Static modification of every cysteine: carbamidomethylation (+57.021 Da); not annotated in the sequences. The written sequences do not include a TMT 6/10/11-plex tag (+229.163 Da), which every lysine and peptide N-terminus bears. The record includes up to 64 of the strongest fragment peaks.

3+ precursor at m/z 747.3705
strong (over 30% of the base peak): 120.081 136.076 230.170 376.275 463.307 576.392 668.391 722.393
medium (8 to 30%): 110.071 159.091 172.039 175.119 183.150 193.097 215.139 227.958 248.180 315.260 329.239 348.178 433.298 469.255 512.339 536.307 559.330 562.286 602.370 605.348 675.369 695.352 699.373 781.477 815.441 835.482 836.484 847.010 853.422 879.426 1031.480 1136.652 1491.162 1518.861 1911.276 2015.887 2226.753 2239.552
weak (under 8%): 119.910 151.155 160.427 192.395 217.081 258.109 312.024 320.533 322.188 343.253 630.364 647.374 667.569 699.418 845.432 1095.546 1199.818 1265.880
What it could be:
  LSEYINNFSDEYCK (0.99)
Mods: only the fixed ones | Formula: C94[13C]8H152N20[15N]2O32S | Calculated monoisotopic mass: 2239.0873 Da | Explained intensity: 33% | Cleavages seen: 7 of 13 | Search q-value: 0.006 | Observed mass: 2239.090 Da | Order taken from the database: S2-E3, N6-E11
Identified fragments:
mz,ion
120.081,immonium F
136.076,immonium Y
230.170,cleaved tag
315.260,a1
343.253,b1
376.275,y1
536.307,y2
559.330,b3
699.373,y3
722.393,b4
835.482,b5
836.484,b5 M+1

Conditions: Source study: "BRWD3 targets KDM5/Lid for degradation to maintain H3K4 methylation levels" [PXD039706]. Sample: Drosophila melanogaster. Conditions of this sample: material: embryos; time: 18-24 h after egg laying; extract: anti-HA immunoprecipitation; mixed conditions: BRWD3-HA IP and Oregon-R control IP, 3 replicates each. Proteins were digested with trypsin. The measurements used Orbitrap Fusion as the mass spectrometer and HCD for fragmentation.